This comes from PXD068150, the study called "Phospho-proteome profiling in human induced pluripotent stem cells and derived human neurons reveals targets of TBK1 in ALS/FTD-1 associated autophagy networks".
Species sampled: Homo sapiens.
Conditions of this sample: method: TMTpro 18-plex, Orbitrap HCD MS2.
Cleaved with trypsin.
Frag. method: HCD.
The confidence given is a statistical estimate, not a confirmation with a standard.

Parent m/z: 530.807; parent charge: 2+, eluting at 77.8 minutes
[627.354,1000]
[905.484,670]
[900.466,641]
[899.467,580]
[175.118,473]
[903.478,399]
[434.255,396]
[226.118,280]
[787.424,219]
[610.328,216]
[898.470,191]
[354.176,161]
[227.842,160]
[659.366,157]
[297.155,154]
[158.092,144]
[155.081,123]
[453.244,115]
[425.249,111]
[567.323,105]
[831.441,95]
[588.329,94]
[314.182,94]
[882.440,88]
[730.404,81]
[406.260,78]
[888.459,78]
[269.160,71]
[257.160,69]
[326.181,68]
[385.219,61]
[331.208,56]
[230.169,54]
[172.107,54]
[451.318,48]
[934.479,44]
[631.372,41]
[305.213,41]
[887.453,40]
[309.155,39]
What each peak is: [(175.118, "y_1"), (331.208, "y_3"), (627.354, "y_7"), (314.182, "y_7++"), (434.255, "b_1"), (588.329, "b_3"), (659.366, "b_4"), (730.404, "b_5"), (787.424, "b_6"), (158.092, "y_1-NH3"), (257.160, "y_2-NH3"), (385.219, "y_4-NH3"), (610.328, "y_7-NH3"), (406.260, "a_1"), (631.372, "a_4"), (155.081, "internal PG"), (226.118, "internal PGA"), (297.155, "internal PGAA"), (354.176, "internal PGAAG"), (453.244, "internal PGAAGV"), (305.213, "whole tag")]
Call: (tmtpro)-EPGAAGVR
Posterior probability: 99%
Bond coverage: 6 of 7 | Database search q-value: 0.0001 | Source protein: Nucleolar complex protein 4 homolog (NOC4L, Q9BVI4) | Position in protein: 4-11 | Observed mass: 1059.599 Da